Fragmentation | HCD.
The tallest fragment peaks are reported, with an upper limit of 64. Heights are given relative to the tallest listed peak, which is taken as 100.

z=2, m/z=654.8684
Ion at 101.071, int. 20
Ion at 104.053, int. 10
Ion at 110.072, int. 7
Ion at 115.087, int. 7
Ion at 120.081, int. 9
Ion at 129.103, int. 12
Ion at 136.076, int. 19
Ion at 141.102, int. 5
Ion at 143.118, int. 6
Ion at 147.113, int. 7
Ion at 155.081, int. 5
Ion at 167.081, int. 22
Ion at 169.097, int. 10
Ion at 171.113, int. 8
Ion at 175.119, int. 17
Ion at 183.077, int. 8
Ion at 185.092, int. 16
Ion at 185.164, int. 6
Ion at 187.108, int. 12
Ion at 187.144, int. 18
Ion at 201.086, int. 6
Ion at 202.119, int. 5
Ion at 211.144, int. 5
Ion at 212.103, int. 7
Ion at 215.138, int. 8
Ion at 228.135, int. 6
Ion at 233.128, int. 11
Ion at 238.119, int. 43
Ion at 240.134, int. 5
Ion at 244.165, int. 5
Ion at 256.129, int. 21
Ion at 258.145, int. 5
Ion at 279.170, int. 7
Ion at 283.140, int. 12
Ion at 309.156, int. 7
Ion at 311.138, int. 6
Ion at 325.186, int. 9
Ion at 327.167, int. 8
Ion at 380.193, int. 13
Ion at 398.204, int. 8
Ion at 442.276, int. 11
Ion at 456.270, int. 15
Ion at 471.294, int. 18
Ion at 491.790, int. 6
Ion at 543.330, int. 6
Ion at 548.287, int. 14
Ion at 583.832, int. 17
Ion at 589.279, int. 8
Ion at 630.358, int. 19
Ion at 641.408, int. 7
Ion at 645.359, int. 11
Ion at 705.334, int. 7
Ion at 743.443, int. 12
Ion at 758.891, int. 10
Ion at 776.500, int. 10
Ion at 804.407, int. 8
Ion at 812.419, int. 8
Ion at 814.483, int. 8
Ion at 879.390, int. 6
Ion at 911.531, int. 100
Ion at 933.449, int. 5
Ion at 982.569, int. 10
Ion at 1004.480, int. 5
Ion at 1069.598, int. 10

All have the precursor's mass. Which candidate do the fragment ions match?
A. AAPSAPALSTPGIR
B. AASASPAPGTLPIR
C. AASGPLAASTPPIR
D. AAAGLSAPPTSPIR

Best fit: A

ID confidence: 99%
Fragment assignments: y_1 +R at 175.12, y_4 +PGI at 442.28, y_5 +T at 543.33, y_6 +S at 630.36, y_7 +L at 743.44, y_8 +A at 814.48, y_9 +P at 911.53, y_9^2 at 456.27, y_10 +A at 982.57, y_10^2 at 491.79, y_11 +S at 1069.60, y_12^2 +P at 583.83, b_3 +AAP at 240.13, b_4 +S at 327.17, b_5 +A at 398.20, b_4-18 at 309.16, b_5-18 at 380.19, b_7-18 at 548.29, a_2 at 115.09, internal APS-18 at 238.12, internal APS at 256.13